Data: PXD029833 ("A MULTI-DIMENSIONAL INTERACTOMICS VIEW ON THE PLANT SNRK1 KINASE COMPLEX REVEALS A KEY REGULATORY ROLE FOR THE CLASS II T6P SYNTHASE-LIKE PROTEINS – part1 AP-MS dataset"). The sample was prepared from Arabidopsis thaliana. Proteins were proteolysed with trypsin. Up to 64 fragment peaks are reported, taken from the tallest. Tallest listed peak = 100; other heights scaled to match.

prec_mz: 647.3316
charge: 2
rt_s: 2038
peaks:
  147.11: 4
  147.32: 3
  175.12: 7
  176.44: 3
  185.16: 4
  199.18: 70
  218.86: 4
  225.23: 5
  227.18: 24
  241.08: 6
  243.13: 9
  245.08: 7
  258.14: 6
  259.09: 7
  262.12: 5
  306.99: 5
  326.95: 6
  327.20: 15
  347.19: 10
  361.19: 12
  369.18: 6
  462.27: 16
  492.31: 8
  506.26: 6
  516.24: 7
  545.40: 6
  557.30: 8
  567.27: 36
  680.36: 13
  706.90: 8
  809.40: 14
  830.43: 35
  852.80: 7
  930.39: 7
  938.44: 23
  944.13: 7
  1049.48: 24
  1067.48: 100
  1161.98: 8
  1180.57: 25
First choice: IIEEEIGYAEK, 0.99
PTMs: none; Formula: C58H92N12O21; Monoisotopic mass: 1292.6500 Da; Precursor mass error: -1.0 ppm; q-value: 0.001; Neutral mass: 1292.649 Da; Residues whose order the peaks leave open: G7-Y8, A9-E10
Annotated peaks:
147.11 y1
347.19 y3
567.27 y5
680.36 y6
809.40 y7
938.44 y8
1067.48 y9
1180.57 y10
227.18 b2
258.14 y2-H2O
1049.48 y9-H2O
199.18 a2
241.08 int(EE-H2O)
243.13 int(IE)
259.09 int(EE)